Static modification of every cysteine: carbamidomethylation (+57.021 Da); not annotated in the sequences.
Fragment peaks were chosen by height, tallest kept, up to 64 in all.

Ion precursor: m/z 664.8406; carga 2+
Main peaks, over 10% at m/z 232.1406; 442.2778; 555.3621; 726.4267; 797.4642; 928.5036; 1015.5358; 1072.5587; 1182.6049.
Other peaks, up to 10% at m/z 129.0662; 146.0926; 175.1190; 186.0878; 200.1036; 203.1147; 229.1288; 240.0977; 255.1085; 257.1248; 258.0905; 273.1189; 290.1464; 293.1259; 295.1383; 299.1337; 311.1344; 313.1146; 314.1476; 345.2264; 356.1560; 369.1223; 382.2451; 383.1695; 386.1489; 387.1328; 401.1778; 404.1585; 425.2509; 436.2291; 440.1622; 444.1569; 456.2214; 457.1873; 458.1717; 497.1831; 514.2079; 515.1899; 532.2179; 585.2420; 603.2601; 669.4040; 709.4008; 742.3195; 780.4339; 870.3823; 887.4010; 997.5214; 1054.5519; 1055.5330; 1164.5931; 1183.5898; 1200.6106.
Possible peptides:
#1 GAQGSMAGNLPIGR (very high)
PTMs: none
Monoisotopic mass: 1327.6667 Da
Precursor mass error: -0.0 ppm
Backbone bonds with an ion: 12 of 13
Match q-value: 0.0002
Protein match: Far upstream element-binding protein 3 isoform X2 (LOC113494229, A0A7E5VIV5)
Protein positions: 201-214
Taxon: Trichoplusia ni
Residues the ladder does not order: G1-A2
Ion assignments: y1 +R 175.1190 | y2 +G 232.1406 | y3 +I 345.2264 | y4 +P 442.2778 | y5 +L 555.3621 | y6 +N 669.4040 | y7 +G 726.4267 | y8 +A 797.4642 | y9 +M 928.5036 | y10 +S 1015.5358 | y11 +G 1072.5587 | y12 +Q 1200.6106 | b2 +GA 129.0662 | b3 +Q 257.1248 | b4 +G 314.1476 | b5 +S 401.1778 | b6 +M 532.2179 | b7 +A 603.2601 | b10 +GNL 887.4010 | y4-NH3 425.2509 | y7-NH3 709.4008 | y8-NH3 780.4339 | y10-H2O 997.5214 | y11-H2O 1054.5519 | y11-NH3 1055.5330 | y12-H2O 1182.6049 | y12-NH3 1183.5898 | b3-NH3 240.0977 | b5-H2O 383.1695 | b6-H2O 514.2079 | b6-NH3 515.1899 | b7-H2O 585.2420 | b10-NH3 870.3823 | a3 229.1288 | int QG 186.0878 | int AQ 200.1036 | int QGS-H2O 255.1085 | int QGS 273.1189 | int QGSM 404.1585

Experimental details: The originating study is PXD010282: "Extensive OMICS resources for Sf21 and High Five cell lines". Organisms in this study: Spodoptera frugiperda and Trichoplusia ni. The sample: strain: High Five; material: cells; extract: tryptic peptides, high pH reversed-phase prefractionated; method: MaxQuant Andromeda peak list, HCD FTMS. The proteins had been digested by trypsin. Note that fragments of known charge are reported as if singly charged.